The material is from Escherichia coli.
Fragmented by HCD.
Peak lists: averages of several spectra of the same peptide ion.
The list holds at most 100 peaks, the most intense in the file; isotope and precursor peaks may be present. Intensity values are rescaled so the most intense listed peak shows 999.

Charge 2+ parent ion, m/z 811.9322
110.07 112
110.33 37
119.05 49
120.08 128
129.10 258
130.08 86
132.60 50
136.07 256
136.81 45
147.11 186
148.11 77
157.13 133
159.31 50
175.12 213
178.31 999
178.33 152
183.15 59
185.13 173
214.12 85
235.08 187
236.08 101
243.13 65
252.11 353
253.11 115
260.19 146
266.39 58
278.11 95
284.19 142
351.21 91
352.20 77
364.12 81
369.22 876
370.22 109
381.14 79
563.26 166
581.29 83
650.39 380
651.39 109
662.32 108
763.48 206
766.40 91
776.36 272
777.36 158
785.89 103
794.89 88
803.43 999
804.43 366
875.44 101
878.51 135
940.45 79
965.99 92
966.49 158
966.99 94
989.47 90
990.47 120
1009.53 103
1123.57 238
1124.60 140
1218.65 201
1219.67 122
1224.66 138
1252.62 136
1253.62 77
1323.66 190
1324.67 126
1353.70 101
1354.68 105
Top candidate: ALVAENM(ox)DLPAIPPR (prob. 99%)
Monoisotopic mass: 1621.8498 Da
Share of listed intensity explained: 24%
Bonds covered: 7 of 14
Source protein: Dipeptidyl carboxypeptidase (dcp, P24171)
Protein positions: 580-594
Protein's organism: Escherichia coli
Peak identities: 175.12 y_1 +R; 369.22 y_3 +PP; 650.39 y_6 +PAI; 763.48 y_7 +L; 878.51 y_8 +D; 185.13 b_2 +AL; 284.19 b_3 +V; 351.21 y_3-H2O; 352.20 y_3-NH3; 581.29 b_6-NH3; 157.13 a_2; 370.22 y_3+i; 651.39 y_6+i